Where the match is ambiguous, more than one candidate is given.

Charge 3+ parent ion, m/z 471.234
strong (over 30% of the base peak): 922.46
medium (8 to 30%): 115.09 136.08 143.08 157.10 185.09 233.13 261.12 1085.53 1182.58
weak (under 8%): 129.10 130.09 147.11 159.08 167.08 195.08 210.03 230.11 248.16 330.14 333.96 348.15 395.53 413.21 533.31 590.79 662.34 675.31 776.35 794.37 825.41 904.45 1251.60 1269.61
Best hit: AASPYPYERETK
Match confidence: secure
Calculated monoisotopic mass: 1410.6779 Da
From protein: SusC-like TonB-dependent receptor (Fjoh_0403, A5FMY7)
Species: Flavobacterium johnsoniae
Observed mass: 1410.680 Da
Residues the ladder does not order: R9-E10
Peak assignments: 147.11 = y1+, 248.16 = y2+, 533.31 = y4+, 662.34 = y5+, 825.41 = y6+, 413.21 = y6++, 922.46 = y7+, 1085.53 = y8+, 1182.58 = y9+, 1269.61 = y10+, 143.08 = b2+, 230.11 = b3+, 129.10 = y1-H2O+, 130.09 = y1-NH3+, 904.45 = y7-H2O+, 1251.60 = y10-H2O+, 115.09 = a2+, 157.10 = internal-SP-CO, 159.08 = internal-AS, 167.08 = internal-SP-H2O, 185.09 = internal-SP, 233.13 = internal-PY-CO, 261.12 = internal-PY, 330.14 = internal-SPY-H2O, 348.15 = internal-SPY, 675.31 = internal-PYERE, 776.35 = internal-PYERET, 136.08 = immonium Y

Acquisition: This sample is of Flavobacterium johnsoniae origin. Sample conditions: strain: CJ1827 (streptomycin-resistant derivative of ATCC 17061); material: cell lysate; medium: Casitone Yeast Extract (CYE); extract: anti-GFP co-immunoprecipitation after DSSO cross-linking. Proteins were cut into peptides with trypsin. Mass spectrometer used: Q Exactive Plus. The peak lists were processed by MaxQuant, which moves fragments of known charge to their 1+ m/z.